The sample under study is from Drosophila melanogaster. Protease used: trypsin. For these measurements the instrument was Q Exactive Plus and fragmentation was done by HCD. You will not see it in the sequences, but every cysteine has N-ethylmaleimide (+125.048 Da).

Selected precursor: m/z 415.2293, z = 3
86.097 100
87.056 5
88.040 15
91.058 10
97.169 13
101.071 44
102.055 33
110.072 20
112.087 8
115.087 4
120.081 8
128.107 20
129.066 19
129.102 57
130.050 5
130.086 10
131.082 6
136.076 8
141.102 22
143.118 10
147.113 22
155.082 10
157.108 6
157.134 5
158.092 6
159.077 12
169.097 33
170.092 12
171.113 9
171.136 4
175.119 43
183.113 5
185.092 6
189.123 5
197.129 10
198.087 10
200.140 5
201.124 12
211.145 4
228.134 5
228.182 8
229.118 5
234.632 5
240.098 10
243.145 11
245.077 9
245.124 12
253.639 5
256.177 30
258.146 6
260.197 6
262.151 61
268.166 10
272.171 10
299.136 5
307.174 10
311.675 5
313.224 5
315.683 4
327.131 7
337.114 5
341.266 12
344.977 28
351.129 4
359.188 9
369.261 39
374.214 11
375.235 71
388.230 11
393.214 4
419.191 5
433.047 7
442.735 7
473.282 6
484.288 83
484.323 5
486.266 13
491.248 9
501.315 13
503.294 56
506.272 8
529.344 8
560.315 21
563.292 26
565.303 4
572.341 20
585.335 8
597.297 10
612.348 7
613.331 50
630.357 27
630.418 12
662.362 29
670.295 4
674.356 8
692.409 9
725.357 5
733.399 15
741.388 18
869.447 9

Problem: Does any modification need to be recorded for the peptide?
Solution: Negative.

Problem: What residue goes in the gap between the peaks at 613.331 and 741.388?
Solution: The gap amounts to 128.057; the matching residue is glutamine (Q) at residue mass 128.059.

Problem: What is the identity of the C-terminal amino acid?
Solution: The residue is arginine (R).

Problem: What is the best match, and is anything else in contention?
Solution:
#1 RVIDEQQISR | firm

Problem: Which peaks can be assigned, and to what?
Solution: 86.10 L/I immonium; 88.04 D immonium; 101.07 Q immonium; 102.06 E immonium; 112.09 R-NH3 immonium; 120.08 b2-NH3 2+; 157.11 y1-H2O; 158.09 y1-NH3; 175.12 y1; 183.11 int. IS-H2O; 201.12 int. IS; 228.18 a2; 229.12 int. ID; 243.15 y4-H2O 2+; 245.08 int. DE; 245.12 y2-NH3; 256.18 b2; 262.15 y2; 341.27 a3; 369.26 b3; 375.24 y3; 484.29 b4; 486.27 y4-NH3; 503.29 y4; 585.34 a5; 613.33 b5; 741.39 b6; 869.45 b7

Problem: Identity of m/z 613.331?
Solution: The peak at m/z 613.331 comes from b5, that is, the first 5 residues (RVIDE), charge 1+.

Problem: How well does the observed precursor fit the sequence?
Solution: The calculated value is m/z 415.2300, and the resulting error is -1.6 ppm.

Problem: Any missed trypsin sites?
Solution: No cut occurred after R1, so the count is 1.